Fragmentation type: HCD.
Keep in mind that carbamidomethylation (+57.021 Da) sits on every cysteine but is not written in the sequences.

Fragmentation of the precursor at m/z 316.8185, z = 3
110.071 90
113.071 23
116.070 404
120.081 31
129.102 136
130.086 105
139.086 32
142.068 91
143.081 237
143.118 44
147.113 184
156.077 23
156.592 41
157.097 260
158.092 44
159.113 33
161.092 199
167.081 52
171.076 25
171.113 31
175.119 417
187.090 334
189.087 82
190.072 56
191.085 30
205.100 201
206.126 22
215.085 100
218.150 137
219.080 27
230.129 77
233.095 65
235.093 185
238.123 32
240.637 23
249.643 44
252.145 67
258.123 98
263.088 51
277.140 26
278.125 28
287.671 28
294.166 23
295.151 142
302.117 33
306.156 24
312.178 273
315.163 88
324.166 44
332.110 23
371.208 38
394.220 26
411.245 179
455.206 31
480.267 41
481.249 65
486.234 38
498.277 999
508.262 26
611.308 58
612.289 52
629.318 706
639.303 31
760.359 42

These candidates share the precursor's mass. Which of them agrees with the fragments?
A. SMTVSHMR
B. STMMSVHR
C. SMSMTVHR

Answer: B
Series b and y, matched ions: 5 for A, 11 for B and 6 for C.

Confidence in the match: 99%
Peak labels: immonium H = 110.071, y2(2+) = 156.592, y1-NH3 = 158.092, a2 = 161.092, b2-H2O = 171.076, y1 = 175.119, b2 = 189.087, int(MS-CO) = 191.085, int(TM-CO) = 205.100, y3(2+) = 206.126, int(TM-H2O) = 215.085, int(MS) = 219.080, int(TM) = 233.095, int(MM-CO) = 235.093, y4-H2O(2+) = 240.637, y4(2+) = 249.643, int(MM) = 263.088, y2-H2O = 294.166, y2-NH3 = 295.151, b3-H2O = 302.117, y5-H2O(2+) = 306.156, y2 = 312.178, y5(2+) = 315.163, int(SVH) = 324.166, y3-NH3 = 394.220, y3 = 411.245, int(MSVH) = 455.206, y4-H2O = 480.267, y4-NH3 = 481.249, y4 = 498.277, y5-H2O = 611.308, y5-NH3 = 612.289, y5 = 629.318, y6 = 760.359